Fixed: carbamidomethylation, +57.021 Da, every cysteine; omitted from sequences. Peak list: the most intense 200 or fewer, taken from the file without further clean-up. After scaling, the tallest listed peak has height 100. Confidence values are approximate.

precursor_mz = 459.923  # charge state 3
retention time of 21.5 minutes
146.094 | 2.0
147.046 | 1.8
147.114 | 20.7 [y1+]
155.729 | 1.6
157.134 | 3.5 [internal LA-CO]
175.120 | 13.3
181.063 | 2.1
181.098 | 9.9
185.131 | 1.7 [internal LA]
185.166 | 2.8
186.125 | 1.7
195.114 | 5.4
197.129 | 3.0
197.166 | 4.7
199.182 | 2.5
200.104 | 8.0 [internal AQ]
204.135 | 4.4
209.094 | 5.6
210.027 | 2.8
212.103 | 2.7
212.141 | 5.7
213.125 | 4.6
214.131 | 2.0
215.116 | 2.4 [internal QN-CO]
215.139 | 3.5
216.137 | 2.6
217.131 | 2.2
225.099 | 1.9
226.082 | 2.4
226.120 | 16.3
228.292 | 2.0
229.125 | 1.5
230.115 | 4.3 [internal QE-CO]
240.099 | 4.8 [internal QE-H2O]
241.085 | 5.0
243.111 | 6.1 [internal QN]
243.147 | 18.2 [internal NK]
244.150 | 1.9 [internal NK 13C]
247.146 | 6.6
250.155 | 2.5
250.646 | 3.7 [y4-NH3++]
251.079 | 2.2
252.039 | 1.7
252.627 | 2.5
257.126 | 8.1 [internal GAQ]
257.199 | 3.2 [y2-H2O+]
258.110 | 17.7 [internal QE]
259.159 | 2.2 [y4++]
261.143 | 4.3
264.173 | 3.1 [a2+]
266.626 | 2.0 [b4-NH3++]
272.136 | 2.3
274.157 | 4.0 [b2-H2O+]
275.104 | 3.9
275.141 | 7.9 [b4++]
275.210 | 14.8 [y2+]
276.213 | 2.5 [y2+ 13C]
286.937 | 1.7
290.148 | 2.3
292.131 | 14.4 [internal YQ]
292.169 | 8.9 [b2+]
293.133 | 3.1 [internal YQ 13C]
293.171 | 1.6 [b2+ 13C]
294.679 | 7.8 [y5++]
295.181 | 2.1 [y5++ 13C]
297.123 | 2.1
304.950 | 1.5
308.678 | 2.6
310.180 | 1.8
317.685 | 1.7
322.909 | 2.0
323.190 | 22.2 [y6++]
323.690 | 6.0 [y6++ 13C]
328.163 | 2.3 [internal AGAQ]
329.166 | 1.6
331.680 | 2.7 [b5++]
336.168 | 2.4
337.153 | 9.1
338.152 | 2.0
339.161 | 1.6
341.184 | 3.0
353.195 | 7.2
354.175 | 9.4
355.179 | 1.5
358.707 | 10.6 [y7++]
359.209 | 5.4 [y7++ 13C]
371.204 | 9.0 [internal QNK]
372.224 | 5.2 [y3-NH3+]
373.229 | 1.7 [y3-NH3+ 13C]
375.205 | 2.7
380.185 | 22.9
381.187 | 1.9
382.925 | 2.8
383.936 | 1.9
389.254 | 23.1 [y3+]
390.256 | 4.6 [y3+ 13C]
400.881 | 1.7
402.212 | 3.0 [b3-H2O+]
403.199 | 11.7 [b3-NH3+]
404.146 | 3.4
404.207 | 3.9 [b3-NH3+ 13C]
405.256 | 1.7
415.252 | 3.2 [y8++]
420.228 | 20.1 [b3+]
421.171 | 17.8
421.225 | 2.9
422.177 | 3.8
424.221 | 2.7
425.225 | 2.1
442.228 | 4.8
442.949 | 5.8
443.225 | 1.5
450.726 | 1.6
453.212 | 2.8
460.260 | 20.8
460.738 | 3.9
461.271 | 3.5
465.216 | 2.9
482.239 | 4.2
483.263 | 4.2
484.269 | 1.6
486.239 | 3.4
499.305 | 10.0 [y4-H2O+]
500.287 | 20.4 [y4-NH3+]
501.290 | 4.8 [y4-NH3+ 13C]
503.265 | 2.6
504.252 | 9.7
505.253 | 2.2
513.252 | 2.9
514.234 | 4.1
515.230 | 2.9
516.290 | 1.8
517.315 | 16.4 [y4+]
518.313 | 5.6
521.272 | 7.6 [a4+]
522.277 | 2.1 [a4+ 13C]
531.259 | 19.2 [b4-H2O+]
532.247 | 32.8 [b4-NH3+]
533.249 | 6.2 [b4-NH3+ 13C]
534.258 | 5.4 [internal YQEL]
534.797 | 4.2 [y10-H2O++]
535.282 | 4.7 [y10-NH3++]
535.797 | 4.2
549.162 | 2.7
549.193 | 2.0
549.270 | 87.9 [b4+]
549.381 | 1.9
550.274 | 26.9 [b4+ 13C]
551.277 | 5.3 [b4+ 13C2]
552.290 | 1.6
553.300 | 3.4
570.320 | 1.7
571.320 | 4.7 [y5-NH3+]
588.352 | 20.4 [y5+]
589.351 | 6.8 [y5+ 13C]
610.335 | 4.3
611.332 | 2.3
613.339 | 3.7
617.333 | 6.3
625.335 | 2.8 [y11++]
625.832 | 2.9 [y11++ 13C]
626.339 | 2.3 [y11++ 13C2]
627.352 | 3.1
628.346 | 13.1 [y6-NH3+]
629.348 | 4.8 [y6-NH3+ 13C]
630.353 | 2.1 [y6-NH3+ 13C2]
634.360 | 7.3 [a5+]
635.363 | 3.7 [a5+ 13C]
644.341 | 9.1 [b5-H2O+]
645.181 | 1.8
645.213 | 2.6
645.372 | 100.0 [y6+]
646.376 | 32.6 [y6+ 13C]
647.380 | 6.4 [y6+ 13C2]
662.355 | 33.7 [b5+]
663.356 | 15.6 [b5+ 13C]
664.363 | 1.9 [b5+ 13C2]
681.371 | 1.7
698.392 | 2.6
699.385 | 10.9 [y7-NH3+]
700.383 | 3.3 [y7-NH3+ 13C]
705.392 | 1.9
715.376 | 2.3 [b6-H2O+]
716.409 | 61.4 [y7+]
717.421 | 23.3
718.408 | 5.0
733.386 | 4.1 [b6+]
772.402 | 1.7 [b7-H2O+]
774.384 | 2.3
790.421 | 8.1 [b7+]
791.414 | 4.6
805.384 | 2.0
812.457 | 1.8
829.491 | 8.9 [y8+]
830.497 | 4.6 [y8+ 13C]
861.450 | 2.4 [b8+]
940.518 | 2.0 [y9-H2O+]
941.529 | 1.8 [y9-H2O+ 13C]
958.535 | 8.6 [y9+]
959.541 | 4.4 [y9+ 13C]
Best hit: KYQELAGAQNKK
Match confidence: 99%
Modifications: none; Matched intensity: 68%; Backbone bonds with an ion: 11 of 11; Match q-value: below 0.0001; Measured neutral mass: 1376.747 Da; Order taken from the database: none

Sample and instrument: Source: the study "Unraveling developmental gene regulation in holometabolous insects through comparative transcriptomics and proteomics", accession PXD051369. Sampled organism(s): Bombyx mori. The sample: material: whole animal; time: egg, freshly laid (white); stage: egg. enzyme=trypsin. Instrument: Orbitrap Exploris 480 (fragmentation by HCD).